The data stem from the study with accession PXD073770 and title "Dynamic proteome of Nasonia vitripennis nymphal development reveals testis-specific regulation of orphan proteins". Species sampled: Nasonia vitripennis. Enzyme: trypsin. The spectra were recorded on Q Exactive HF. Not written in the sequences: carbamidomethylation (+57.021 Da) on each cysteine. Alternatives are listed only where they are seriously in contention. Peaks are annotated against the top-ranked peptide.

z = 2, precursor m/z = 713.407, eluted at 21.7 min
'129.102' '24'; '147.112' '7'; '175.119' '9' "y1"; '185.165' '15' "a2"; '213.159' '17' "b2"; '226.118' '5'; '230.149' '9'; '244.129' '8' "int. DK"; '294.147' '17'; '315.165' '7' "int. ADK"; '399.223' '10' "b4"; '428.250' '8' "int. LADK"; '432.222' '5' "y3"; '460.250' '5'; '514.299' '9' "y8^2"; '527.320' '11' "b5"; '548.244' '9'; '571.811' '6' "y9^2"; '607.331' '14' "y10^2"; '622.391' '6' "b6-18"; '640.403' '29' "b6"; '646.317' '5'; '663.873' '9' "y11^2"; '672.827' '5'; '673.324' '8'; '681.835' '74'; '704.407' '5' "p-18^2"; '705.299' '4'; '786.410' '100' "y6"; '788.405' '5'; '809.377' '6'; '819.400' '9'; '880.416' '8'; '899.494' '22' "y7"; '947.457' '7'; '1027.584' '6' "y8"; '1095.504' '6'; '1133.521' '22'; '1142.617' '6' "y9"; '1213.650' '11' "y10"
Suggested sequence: VLADKIPKEQER
Probability: 99%
Alternative assignments: none in contention
Theoretical neutral mass: 1424.7987 Da
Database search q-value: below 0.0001
Species: Nasonia vitripennis
Precursor neutral mass: 1424.799 Da
Likely co-fragmented peptide: RFEDATVQADM[+15.9949]K [z=2] - 147.112 -> y1; 294.147 -> y2; 548.244 -> b4; 819.400 -> b7; 947.457 -> b8; 1133.521 -> b10